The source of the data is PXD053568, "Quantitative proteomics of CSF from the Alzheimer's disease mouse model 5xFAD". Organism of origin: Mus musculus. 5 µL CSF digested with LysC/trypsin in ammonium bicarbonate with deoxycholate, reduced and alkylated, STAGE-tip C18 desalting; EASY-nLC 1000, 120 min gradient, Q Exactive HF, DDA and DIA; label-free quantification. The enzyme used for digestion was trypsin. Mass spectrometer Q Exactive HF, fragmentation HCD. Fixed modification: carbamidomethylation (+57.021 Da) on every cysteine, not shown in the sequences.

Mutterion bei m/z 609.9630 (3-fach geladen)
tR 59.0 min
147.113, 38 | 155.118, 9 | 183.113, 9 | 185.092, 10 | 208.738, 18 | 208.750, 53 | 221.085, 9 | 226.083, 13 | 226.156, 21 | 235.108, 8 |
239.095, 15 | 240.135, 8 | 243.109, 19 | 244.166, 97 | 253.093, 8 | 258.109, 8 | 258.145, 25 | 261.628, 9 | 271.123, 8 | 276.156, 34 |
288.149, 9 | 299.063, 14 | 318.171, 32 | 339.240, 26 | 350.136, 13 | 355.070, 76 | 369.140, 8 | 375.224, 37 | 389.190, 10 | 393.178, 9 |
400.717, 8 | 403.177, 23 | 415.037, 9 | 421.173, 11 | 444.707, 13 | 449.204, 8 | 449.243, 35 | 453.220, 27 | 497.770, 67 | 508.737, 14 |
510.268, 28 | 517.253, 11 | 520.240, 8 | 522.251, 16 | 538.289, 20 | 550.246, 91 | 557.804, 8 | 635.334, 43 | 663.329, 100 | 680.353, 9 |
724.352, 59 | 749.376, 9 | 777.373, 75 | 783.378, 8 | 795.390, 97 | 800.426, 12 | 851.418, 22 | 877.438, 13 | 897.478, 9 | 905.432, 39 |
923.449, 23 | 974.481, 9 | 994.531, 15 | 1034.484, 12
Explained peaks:
- 147.113: y1
- 235.108: internal-AY
- 243.109: internal-NQ
- 258.109: internal-ADA
- 258.145: y2-18
- 271.123: b2-17
- 276.156: y2
- 288.149: b2
- 350.136: internal-DAY
- 375.224: y3
- 389.190: b6^2
- 403.177: b3
- 421.173: internal-ADAY
- 444.707: b7-17^2
- 449.204: internal-DAYV
- 453.220: b7^2
- 508.737: b8-17^2
- 517.253: b8^2
- 522.251: a4
- 538.289: y4
- 550.246: b4
- 635.334: a5
- 663.329: b5
- 724.352: y6
- 749.376: a6
- 777.373: b6
- 795.390: y7
- 877.438: a7
- 905.432: b7
- 923.449: y8
- 1034.484: y9-17
Likeliest peptide: MRDFINQQADAYVEK
Match probability: 99%
Modifications: none | Mass error: +2.8 ppm | Bond coverage: 12 of 14 | From protein: Secretogranin-3 (Scg3, P47867) | Location: 439-453